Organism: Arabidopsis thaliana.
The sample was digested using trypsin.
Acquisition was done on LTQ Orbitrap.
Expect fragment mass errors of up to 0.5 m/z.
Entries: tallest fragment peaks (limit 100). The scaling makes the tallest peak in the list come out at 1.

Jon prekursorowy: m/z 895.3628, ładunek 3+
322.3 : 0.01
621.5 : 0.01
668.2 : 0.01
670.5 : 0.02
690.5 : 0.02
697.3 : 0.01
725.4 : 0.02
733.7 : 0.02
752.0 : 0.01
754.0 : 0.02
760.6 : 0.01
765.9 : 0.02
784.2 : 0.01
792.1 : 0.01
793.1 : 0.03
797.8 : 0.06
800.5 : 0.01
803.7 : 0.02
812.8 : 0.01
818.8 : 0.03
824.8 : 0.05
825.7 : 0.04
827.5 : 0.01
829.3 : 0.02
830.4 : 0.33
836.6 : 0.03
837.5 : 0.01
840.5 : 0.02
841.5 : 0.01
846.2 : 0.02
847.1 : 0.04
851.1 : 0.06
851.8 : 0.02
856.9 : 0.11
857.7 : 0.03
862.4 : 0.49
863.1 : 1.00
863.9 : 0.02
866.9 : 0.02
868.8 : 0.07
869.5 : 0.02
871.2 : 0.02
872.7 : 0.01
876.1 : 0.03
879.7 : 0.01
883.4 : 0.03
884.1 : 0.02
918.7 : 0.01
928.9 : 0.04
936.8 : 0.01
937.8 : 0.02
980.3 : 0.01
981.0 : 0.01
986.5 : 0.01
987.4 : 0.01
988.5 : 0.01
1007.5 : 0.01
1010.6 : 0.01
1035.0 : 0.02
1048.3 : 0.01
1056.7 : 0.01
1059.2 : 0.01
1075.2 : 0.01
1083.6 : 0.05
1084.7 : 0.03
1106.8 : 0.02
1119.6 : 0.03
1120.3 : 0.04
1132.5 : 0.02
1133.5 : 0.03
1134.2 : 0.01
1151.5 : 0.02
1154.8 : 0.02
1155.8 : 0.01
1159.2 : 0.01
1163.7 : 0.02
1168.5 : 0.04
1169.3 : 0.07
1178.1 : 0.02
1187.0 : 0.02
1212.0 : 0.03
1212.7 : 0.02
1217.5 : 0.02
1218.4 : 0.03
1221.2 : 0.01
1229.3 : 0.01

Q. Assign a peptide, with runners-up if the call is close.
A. LHAVFEQS(ph)GES(ph)GKS(ph)FDYSQSLK
Probability correct: 0.95

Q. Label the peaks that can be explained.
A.
* 725.4 = y6
* 1132.5 = y18++
* 1217.5 = y20++
* 797.8 = y14-H3PO4++
* 1083.6 = y18-H3PO4++
* 1168.5 = y20-H3PO4++
* 863.1 = precursor-H3PO4+++

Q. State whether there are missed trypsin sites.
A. Missed cleavage count: 1; located after K13.

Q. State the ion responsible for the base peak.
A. The peak at m/z 863.1 is assigned to precursor-H3PO4+++, which represents the whole peptide after loss of phosphoric acid.

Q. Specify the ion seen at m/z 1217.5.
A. m/z 1217.5 = y20++; the last 20 residues (AVFEQSGESGKSFDYSQSLK), charge 2+.

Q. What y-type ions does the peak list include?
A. y6, y18 and y20.